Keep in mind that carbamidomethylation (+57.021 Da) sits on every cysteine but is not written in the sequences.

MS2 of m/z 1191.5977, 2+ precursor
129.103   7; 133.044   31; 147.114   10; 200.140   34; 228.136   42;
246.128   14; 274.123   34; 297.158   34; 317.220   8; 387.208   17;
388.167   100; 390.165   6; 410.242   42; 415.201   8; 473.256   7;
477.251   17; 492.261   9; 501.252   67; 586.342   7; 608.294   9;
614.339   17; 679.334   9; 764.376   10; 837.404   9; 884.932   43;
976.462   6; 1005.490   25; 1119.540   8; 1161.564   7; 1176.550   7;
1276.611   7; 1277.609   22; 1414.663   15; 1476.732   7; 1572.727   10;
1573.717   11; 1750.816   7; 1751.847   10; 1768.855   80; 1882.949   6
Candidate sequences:
#1 NICLIPVSAHGTNPASAAMCGLK (0.99)
Mods: only the fixed ones
Formula: C100H168N30O31S3
Monoisotopic mass: 2381.1654 Da
Error: +6.5 ppm
Explained intensity: 82%
Protein match: Glycine cleavage system P protein (GCV2, A0A1D8PE97)
Residues: 625-647
Precursor neutral mass: 2381.181 Da
Order taken from the database: N1-I2, P6-V7, S8-A9, G11-T12, P14-A15, S16-A17, G21-L22
Matched peaks:
388.167: b3
1768.855: y18
501.252: b4
884.932: y18++
228.136: b2
274.123: int. IC
200.140: a2
133.044: immonium C(cam)
1005.490: y10
1277.609: y13
387.208: int. ICL
477.251: y4
614.339: b5
1414.663: y14
246.128: int. IC-CO
1573.717: y16 M+1
1751.847: y18-NH3
1572.727: y16
147.114: y1
679.334: y6
492.261: int. PVSAH
608.294: y5
837.404: y8
317.220: y3
1119.540: y11
129.103: y1-H2O
473.256: a4
586.342: a5

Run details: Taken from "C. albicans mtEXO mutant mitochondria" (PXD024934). The sample was prepared from Candida albicans. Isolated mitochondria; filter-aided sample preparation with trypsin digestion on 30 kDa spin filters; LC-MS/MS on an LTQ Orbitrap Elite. Sample conditions: material: isolated mitochondria; extract: FASP trypsin digest. The proteins were cleaved with trypsin. Recorded with HCD fragmentation (instrument: LTQ Orbitrap Elite).